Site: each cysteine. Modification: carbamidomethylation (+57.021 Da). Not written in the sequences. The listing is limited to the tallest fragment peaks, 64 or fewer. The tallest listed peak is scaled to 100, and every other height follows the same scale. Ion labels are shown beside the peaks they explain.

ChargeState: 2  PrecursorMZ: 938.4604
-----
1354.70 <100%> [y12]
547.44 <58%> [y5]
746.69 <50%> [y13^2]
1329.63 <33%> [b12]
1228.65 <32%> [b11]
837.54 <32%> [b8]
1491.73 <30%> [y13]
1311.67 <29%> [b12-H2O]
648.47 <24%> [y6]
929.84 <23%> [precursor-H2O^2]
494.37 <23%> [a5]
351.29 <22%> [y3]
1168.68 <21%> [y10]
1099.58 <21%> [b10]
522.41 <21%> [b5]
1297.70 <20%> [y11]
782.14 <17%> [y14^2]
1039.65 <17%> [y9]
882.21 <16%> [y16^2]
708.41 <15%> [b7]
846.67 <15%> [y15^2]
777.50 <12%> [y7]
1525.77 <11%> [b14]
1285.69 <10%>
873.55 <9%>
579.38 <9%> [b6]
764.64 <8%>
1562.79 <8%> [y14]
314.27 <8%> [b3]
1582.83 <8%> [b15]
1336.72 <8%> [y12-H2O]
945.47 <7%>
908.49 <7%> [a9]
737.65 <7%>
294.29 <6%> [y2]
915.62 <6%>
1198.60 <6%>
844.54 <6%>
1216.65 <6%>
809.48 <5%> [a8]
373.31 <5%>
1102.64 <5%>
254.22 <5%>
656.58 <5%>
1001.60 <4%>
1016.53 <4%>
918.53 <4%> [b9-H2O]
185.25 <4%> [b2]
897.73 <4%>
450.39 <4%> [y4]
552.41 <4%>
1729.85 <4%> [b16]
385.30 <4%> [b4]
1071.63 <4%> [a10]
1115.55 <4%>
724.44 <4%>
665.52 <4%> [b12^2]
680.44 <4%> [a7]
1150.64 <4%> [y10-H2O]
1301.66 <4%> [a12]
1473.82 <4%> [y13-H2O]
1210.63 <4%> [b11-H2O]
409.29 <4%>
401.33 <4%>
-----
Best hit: IAEAHGEEVYETPVGFK (prob. 99%)
Molecular formula: C85H126N20O28; Monoisotopic mass: 1874.9050 Da; Explained intensity: 86%; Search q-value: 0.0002; Observed mass: 1874.906 Da

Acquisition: The sample: run type: fraction series; organism: Candidatus Nanohaloarchaeum antarcticus with Halorubrum lacusprofundi (enrichment co-culture); material: cells (whole cell protein extract); extract: SDS-PAGE gel slice, in-gel trypsin digest; fraction: gel slice 52-95 kDa. The proteins were cleaved with trypsin. The instrument in this experiment was Orbitrap Fusion Lumos. The fragment scans are low resolution (about ±0.5 m/z).